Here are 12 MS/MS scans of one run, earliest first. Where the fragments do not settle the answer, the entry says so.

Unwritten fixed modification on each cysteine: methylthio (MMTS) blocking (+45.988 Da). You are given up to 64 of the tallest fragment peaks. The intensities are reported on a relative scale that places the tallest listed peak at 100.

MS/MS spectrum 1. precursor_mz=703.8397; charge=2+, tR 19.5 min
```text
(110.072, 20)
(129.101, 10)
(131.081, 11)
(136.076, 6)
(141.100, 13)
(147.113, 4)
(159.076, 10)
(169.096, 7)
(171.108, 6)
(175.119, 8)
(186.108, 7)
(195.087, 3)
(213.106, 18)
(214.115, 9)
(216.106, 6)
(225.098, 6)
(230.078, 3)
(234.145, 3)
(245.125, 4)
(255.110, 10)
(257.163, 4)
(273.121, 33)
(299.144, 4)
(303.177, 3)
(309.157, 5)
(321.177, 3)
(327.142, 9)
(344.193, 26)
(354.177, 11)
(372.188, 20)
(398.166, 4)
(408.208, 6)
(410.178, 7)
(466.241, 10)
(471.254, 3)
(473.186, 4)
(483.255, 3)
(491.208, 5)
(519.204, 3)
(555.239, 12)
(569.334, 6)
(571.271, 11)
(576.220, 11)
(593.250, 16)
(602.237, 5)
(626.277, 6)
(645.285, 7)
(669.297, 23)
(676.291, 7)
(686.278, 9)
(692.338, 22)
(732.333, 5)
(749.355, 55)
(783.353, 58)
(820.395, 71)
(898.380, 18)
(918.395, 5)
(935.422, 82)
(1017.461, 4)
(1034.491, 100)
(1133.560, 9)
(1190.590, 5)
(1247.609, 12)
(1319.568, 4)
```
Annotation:
| m/z | ion |
|---|---|
| 131.081 | a2 |
| 136.076 | Y immonium |
| 159.076 | b2 |
| 175.119 | y1 |
| 245.125 | a4 |
| 255.110 | b4-H2O |
| 273.121 | b4 |
| 303.177 | y2 |
| 344.193 | a5 |
| 354.177 | b5-H2O |
| 372.188 | b5 |
| 466.241 | y3 |
| 471.254 | b6 |
| 692.338 | y5 |
| 732.333 | y6-NH3 |
| 749.355 | y6 |
| 820.395 | y7 |
| 918.395 | y8-NH3 |
| 935.422 | y8 |
| 1017.461 | y9-NH3 |
| 1034.491 | y9 |
| 1133.560 | y10 |
| 1190.590 | y11 |
| 1247.609 | y12 |
Rank 1: SAGGVVDAGPEYQR with an M+1 precursor
Estimated probability: 99%
Monoisotopic mass: 1404.6634 Da
Share of listed intensity explained: 59%
Cleavages seen: 11 of 13

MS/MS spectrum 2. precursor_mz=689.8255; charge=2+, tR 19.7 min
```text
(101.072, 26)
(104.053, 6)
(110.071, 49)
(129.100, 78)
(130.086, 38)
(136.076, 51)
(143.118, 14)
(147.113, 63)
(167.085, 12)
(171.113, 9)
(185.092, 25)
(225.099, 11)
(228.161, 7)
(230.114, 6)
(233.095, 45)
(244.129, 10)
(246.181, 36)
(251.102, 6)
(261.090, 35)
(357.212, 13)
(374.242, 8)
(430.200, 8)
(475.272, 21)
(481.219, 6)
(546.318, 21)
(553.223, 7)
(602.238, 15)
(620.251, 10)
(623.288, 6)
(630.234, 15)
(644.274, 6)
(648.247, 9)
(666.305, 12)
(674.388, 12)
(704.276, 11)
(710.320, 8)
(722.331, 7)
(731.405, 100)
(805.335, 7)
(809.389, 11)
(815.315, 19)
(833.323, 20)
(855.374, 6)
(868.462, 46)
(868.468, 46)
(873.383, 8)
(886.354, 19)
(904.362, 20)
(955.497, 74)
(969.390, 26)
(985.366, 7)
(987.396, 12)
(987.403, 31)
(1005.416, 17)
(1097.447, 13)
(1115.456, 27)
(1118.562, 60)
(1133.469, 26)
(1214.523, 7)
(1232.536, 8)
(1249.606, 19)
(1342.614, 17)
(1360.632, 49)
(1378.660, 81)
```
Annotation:
| m/z | ion |
|---|---|
| 101.072 | Q immonium |
| 104.053 | M immonium |
| 110.071 | H immonium |
| 130.086 | y1-NH3 |
| 136.076 | Y immonium |
| 147.113 | y1 |
| 225.099 | SH internal |
| 230.114 | TQ internal |
| 233.095 | a2 |
| 246.181 | y2 |
| 251.102 | YS internal |
| 261.090 | b2 |
| 357.212 | y3-NH3 |
| 374.242 | y3 |
| 546.318 | y5 |
| 620.251 | a5 |
| 630.234 | b5-H2O |
| 648.247 | b5 |
| 674.388 | y6 |
| 731.405 | y7 |
| 805.335 | a7 |
| 815.315 | b7-H2O |
| 833.323 | b7 |
| 868.462 | y8 |
| 886.354 | b8-H2O |
| 904.362 | b8 |
| 955.497 | y9 |
| 987.396 | b9-H2O |
| 1005.416 | b9 |
| 1115.456 | b10-H2O |
| 1118.562 | y10 |
| 1133.469 | b10 |
| 1214.523 | b11-H2O |
| 1232.536 | b11 |
| 1249.606 | y11 |
Rank 1: EMYSHGQATQVK
Estimated probability: 99%
Monoisotopic mass: 1377.6347 Da
Share of listed intensity explained: 63%
Cleavages seen: 11 of 11
Source protein: Guanylate cyclase (EOD39_8564, A0A662YZ26)

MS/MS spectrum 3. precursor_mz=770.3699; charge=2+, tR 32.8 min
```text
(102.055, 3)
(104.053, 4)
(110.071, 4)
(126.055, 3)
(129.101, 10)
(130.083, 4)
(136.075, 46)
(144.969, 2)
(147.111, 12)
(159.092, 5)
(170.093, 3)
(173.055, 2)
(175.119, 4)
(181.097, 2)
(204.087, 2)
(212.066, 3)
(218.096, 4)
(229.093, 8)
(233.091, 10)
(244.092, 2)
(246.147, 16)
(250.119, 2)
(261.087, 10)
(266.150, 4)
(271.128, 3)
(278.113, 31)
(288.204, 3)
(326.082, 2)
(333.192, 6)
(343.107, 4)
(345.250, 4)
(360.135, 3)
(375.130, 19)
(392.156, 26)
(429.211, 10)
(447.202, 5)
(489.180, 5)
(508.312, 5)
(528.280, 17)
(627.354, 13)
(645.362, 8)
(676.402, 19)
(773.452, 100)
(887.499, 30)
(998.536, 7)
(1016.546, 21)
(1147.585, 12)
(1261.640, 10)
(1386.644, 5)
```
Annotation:
| m/z | ion |
|---|---|
| 102.055 | E immonium |
| 104.053 | M immonium |
| 129.101 | y1-H2O |
| 136.075 | Y immonium |
| 147.111 | y1 |
| 229.093 | NN internal |
| 244.092 | EN internal |
| 250.119 | a2 |
| 261.087 | b2-NH3 |
| 266.150 | PPA internal |
| 278.113 | b2 |
| 345.250 | y3 |
| 360.135 | NNM internal |
| 375.130 | b3-NH3 |
| 392.156 | b3 |
| 429.211 | PPAY internal |
| 508.312 | y4 |
| 528.280 | PPAYV internal |
| 627.354 | PPAYVV internal |
| 676.402 | y6 |
| 773.452 | y7 |
| 887.499 | y8 |
| 998.536 | y9-H2O |
| 1016.546 | y9 |
| 1147.585 | y10 |
Rank 1: YNNMENPPAYVVK with an M+1 precursor
Estimated probability: 99%
Monoisotopic mass: 1537.7235 Da
Share of listed intensity explained: 79%
Cleavages seen: 9 of 12

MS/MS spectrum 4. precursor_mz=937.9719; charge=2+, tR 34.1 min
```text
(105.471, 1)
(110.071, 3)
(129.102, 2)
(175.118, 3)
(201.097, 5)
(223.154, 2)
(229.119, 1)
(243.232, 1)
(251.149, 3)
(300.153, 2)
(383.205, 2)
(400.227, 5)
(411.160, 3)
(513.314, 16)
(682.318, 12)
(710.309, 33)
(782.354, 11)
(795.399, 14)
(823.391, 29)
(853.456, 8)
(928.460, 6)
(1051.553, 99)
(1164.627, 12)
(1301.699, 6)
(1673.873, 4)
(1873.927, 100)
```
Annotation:
| m/z | ion |
|---|---|
| 110.071 | H immonium |
| 175.118 | y1 |
| 223.154 | HI-CO internal |
| 229.119 | EV internal |
| 251.149 | HI internal |
| 300.153 | b3 |
| 383.205 | y3-NH3 |
| 400.227 | y3 |
| 411.160 | TGDH internal |
| 513.314 | y4 |
| 682.318 | a7 |
| 710.309 | b7 |
| 795.399 | a8 |
| 823.391 | b8 |
| 853.456 | y7 |
| 928.460 | precursor-H2O++ |
| 1051.553 | y9 |
| 1164.627 | y10 |
| 1301.699 | y11 |
| 1673.873 | y15 |
| 1873.927 | precursor |
Rank 1: AEVTGDHIPTPQDLPQR with an M+1 precursor
Estimated probability: 99%
Monoisotopic mass: 1872.9330 Da
Share of listed intensity explained: 95%
Cleavages seen: 9 of 16
Source protein: cAMP-regulated phosphoprotein 19 (ARPP19, A0AAD8FR27)

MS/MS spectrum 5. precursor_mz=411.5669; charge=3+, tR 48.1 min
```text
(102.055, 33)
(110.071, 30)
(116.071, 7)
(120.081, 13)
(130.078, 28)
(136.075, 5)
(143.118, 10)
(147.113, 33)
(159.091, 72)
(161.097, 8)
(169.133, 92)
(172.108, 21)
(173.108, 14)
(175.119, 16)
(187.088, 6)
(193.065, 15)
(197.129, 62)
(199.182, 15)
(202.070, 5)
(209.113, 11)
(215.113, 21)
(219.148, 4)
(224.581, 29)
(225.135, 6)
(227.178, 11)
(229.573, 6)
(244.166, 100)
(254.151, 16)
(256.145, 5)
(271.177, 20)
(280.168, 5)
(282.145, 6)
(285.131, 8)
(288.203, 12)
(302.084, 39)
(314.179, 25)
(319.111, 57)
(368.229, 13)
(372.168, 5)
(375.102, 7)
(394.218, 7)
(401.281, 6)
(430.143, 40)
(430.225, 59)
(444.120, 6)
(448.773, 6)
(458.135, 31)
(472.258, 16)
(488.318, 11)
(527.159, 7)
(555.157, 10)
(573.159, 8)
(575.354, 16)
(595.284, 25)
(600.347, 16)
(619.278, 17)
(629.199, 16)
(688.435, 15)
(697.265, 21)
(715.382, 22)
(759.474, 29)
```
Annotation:
| m/z | ion |
|---|---|
| 110.071 | H immonium |
| 120.081 | F immonium |
| 175.119 | y1 |
| 271.177 | y2-NH3 |
| 288.203 | y2 |
| 401.281 | y3 |
| 448.773 | y8++ |
| 488.318 | y4 |
| 575.354 | y5 |
| 688.435 | y6 |
| 759.474 | y7 |
Rank 1: TSFHALSSILR with an M+1 precursor
Estimated probability: 90%
Monoisotopic mass: 1230.6721 Da
Share of listed intensity explained: 14%
Cleavages seen: 8 of 10
Source protein: Mitochondrial 2-oxoglutarate/malate carrier protein (Slc25a11, A0AAD8FVE8)

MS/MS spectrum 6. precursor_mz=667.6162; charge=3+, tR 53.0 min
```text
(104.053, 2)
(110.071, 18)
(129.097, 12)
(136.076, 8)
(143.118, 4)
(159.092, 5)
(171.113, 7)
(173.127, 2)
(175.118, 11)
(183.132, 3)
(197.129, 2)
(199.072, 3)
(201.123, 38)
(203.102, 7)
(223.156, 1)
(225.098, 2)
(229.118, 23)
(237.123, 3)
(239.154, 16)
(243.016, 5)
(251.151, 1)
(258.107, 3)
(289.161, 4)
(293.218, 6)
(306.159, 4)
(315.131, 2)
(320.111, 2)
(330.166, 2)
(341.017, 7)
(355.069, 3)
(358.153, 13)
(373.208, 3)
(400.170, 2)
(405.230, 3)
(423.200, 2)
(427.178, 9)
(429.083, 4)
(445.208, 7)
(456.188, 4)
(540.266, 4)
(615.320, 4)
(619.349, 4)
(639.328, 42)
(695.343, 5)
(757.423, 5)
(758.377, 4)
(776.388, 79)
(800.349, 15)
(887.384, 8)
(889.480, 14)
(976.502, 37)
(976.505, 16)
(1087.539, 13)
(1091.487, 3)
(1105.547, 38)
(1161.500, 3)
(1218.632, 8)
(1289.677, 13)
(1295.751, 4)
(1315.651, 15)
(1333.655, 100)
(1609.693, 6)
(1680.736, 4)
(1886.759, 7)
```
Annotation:
| m/z | ion |
|---|---|
| 110.071 | H immonium |
| 136.076 | Y immonium |
| 143.118 | a2 |
| 171.113 | b2 |
| 320.111 | b3 |
| 800.349 | y6 |
| 887.384 | y7 |
| 1161.500 | y9 |
| 1609.693 | y13 |
| 1680.736 | y14 |
| 1886.759 | y16 |
Rank 1: LGCAFDSVHHSPPCFYK with an M+1 precursor
Estimated probability: 75%
Also possible: something else, 25%

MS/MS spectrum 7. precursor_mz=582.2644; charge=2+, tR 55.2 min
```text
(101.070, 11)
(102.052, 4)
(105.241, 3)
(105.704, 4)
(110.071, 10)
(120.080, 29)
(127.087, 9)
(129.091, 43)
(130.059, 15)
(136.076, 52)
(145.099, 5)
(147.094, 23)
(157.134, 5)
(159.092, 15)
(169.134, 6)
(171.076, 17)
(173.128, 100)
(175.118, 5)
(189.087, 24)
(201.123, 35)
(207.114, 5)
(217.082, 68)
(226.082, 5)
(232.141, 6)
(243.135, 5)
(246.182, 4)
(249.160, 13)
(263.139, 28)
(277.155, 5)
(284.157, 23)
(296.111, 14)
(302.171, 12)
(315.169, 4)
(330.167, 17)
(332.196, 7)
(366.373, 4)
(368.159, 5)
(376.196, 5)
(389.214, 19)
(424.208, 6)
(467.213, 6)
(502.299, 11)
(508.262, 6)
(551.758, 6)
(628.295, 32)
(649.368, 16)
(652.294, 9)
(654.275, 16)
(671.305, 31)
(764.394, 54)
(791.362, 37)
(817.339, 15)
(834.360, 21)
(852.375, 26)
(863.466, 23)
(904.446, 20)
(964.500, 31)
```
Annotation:
| m/z | ion |
|---|---|
| 120.080 | F immonium |
| 136.076 | Y immonium |
| 189.087 | a2 |
| 217.082 | b2 |
| 296.111 | y2 |
| 302.171 | a3 |
| 330.167 | b3 |
| 368.159 | YGF internal |
| 376.196 | GFK[+43.0058] internal |
| 467.213 | y3 |
| 654.275 | y5-NH3 |
| 671.305 | y5 |
| 817.339 | y6-NH3 |
| 834.360 | y6 |
Rank 1: TDLYGFK[+43.0058]CK
Estimated probability: 90%
Monoisotopic mass: 1162.5151 Da
Share of listed intensity explained: 31%
Cleavages seen: 5 of 8

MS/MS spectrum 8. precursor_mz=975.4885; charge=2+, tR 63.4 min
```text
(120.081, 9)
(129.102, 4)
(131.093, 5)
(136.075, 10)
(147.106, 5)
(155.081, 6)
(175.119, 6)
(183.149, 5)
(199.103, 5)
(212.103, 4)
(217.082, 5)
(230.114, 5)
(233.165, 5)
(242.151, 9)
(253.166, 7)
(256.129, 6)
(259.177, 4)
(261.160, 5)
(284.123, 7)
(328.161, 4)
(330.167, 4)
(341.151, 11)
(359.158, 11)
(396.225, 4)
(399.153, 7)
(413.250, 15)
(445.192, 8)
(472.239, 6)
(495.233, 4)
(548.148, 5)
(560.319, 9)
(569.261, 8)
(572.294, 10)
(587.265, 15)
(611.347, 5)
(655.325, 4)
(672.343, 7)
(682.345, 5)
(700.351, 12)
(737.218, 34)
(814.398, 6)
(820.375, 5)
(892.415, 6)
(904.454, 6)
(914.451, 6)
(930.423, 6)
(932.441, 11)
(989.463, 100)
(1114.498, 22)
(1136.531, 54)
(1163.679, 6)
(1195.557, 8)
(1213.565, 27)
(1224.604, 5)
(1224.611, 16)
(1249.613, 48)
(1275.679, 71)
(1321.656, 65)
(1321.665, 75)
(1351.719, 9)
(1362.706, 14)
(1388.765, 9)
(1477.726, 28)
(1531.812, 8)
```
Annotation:
| m/z | ion |
|---|---|
| 120.081 | F immonium |
| 136.075 | Y immonium |
| 175.119 | y1 |
| 212.103 | b3-H2O |
| 230.114 | b3 |
| 330.167 | SEI internal |
| 341.151 | b4-H2O |
| 359.158 | b4 |
| 445.192 | SEID internal |
| 472.239 | b5 |
| 495.233 | y8++ |
| 569.261 | b6-H2O |
| 587.265 | b6 |
| 682.345 | b7-H2O |
| 700.351 | b7 |
| 892.415 | y7 |
| 989.463 | y8 |
| 1136.531 | y9 |
| 1249.613 | y10 |
| 1362.706 | y11 |
| 1477.726 | y12 |
Rank 1: AASEIDILFPGYTHMQR with an M+1 precursor
Estimated probability: 99%
Monoisotopic mass: 1947.9513 Da
Share of listed intensity explained: 40%
Cleavages seen: 9 of 16

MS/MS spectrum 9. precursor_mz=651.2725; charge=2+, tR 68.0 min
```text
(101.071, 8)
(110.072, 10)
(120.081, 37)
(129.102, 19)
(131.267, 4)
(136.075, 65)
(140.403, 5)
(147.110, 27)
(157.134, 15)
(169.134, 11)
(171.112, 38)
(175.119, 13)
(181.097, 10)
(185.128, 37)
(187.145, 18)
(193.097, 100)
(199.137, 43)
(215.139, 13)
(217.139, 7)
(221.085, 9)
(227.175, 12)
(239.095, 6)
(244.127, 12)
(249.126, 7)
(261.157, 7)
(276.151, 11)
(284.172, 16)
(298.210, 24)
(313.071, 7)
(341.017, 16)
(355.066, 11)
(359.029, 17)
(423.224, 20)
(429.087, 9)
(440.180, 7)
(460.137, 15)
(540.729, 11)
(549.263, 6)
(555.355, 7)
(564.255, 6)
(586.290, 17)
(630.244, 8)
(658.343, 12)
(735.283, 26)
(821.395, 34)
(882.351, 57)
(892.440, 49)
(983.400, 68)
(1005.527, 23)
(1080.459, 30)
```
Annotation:
| m/z | ion |
|---|---|
| 120.081 | F immonium |
| 129.102 | y1-H2O |
| 136.075 | Y immonium |
| 193.097 | a2 |
| 423.224 | y3 |
| 440.180 | YFE internal |
| 460.137 | FCY internal |
| 540.729 | y8++ |
| 586.290 | y4 |
| 735.283 | y5 |
| 882.351 | y6 |
| 983.400 | y7 |
| 1080.459 | y8 |
Rank 1: GYPTFCYFEK with an M+1 precursor
Estimated probability: 99%
Monoisotopic mass: 1299.5304 Da
Share of listed intensity explained: 45%
Cleavages seen: 6 of 9

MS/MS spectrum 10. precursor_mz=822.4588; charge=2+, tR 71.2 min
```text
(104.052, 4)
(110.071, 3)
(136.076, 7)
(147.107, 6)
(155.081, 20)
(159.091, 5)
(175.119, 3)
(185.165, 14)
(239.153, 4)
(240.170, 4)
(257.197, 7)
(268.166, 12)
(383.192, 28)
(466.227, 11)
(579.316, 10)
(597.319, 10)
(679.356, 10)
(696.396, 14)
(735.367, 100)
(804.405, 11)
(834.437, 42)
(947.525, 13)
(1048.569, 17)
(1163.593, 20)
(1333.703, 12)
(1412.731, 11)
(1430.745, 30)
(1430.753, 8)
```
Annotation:
| m/z | ion |
|---|---|
| 155.081 | PG internal |
| 185.165 | a2 |
| 268.166 | PGL internal |
| 383.192 | PGLD internal |
| 696.396 | b7 |
| 735.367 | y6 |
| 834.437 | y7 |
| 947.525 | y8 |
| 1048.569 | y9 |
| 1163.593 | y10 |
| 1333.703 | y12 |
| 1430.753 | y13 |
Rank 1: LVPGLDTIVPFENTK with an M+1 precursor
Estimated probability: 99%
Monoisotopic mass: 1641.8978 Da
Share of listed intensity explained: 69%
Cleavages seen: 7 of 14

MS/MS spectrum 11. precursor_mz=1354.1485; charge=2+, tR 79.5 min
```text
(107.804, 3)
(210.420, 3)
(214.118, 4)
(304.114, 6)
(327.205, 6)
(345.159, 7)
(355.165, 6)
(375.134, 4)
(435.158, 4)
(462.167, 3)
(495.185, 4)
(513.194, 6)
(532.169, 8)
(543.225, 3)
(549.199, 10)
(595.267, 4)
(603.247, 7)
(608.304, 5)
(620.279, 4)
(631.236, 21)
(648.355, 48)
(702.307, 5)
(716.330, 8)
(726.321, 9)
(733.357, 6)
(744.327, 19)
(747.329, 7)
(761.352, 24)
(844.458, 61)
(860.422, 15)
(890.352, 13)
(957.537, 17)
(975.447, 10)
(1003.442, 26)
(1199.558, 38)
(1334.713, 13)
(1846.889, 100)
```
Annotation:
| m/z | ion |
|---|---|
| 214.118 | NV internal |
| 304.114 | b3 |
| 327.205 | NVL internal |
| 345.159 | MNV internal |
| 355.165 | PEQ internal |
| 375.134 | EMN internal |
| 435.158 | b4 |
| 462.167 | SEMN internal |
| 513.194 | PGEGGD internal |
| 532.169 | b5-NH3 |
| 549.199 | b5 |
| 631.236 | b6-NH3 |
| 733.357 | a7 |
| 744.327 | b7-NH3 |
| 761.352 | b7 |
| 844.458 | y7 |
| 860.422 | b8 |
| 957.537 | y8 |
| 1334.713 | y11 |
| 1846.889 | y17 |
Rank 1: SSEMNVLVPGEGGDFTELPVPEQFK with an M+1 precursor
Estimated probability: 90%
Monoisotopic mass: 2705.2894 Da
Share of listed intensity explained: 63%
Cleavages seen: 8 of 24

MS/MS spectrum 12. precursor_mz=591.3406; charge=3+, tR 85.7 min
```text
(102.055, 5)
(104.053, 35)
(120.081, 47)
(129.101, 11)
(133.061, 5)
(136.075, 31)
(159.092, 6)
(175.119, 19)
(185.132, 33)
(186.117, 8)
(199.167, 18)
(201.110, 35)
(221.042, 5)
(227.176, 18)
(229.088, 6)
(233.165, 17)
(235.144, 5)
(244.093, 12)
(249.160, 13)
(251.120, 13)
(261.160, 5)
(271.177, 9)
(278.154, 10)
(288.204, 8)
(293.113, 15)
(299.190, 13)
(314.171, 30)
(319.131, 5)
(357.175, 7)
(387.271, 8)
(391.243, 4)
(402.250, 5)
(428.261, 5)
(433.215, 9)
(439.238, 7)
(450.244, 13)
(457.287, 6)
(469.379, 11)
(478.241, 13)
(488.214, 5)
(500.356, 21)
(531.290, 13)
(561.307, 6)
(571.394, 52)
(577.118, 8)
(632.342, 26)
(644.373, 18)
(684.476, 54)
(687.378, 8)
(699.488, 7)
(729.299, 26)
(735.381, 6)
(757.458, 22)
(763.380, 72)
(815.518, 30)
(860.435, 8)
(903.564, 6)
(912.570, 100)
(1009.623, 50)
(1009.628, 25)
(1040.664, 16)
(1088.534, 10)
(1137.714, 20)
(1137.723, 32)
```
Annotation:
| m/z | ion |
|---|---|
| 104.053 | M immonium |
| 120.081 | F immonium |
| 175.119 | y1 |
| 233.165 | FL-CO internal |
| 244.093 | GDA internal |
| 261.160 | FL internal |
| 271.177 | y2-NH3 |
| 288.204 | y2 |
| 357.175 | LGDA internal |
| 387.271 | y3 |
| 439.238 | PPML internal |
| 500.356 | y4 |
| 561.307 | b5 |
| 571.394 | y5 |
| 632.342 | b6 |
| 684.476 | y6 |
| 735.381 | a7 |
| 763.380 | b7 |
| 815.518 | y7 |
| 860.435 | b8 |
| 912.570 | y8 |
| 1009.623 | y9 |
| 1088.534 | b10 |
Rank 1: KFLGDAMPPMLALVLR
Estimated probability: 90%
Monoisotopic mass: 1770.9889 Da
Share of listed intensity explained: 52%
Cleavages seen: 11 of 15

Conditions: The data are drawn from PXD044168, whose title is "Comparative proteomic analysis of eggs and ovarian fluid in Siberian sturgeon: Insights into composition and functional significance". The analysed material came from Acipenser baerii. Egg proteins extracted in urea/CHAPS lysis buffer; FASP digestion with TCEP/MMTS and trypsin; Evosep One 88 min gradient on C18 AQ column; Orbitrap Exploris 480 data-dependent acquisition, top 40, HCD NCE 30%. Protein digestion was performed with trypsin. What were the spectra measured on? Orbitrap Exploris 480.